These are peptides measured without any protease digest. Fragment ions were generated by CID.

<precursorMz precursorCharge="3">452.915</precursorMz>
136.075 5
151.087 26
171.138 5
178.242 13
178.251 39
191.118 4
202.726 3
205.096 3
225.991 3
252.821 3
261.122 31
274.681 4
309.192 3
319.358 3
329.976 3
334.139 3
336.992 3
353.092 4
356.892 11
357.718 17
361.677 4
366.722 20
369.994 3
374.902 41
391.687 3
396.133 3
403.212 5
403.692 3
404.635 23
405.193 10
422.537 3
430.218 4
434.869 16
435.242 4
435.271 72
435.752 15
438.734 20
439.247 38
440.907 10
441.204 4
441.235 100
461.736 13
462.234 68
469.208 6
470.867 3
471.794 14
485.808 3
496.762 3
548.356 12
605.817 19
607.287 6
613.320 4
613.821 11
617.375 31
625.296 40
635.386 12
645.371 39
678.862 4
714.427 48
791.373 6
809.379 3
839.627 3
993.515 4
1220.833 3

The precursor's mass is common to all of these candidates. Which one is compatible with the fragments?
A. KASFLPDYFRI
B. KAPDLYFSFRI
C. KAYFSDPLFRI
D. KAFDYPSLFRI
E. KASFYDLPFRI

(D)
Matching b and y ions: 3 for A, 3 for B, 7 for C, 12 for D and 3 for E.

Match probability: 99%
Annotation: 136.075 [Imm-Y]; 261.122 [YP internal]; 274.681 [y(4)++]; 309.192 [y(5)-H2O++]; 334.139 [AFD internal]; 357.718 [y(6)-H2O++]; 361.677 [b(6)++]; 366.722 [y(6)++]; 405.193 [b(7)++]; 435.271 [y(3)+]; 439.247 [y(7)-H2O++]; 461.736 [b(8)++]; 462.234 [b(4)+]; 496.762 [y(8)-H2O++]; 548.356 [y(4)+]; 605.817 [y(10)-H2O++]; 607.287 [b(5)-H2O+]; 613.320 [b(10)++]; 617.375 [y(5)-H2O+]; 625.296 [b(5)+]; 635.386 [y(5)+]; 714.427 [y(6)-H2O+]; 791.373 [b(7)-H2O+]; 809.379 [b(7)+]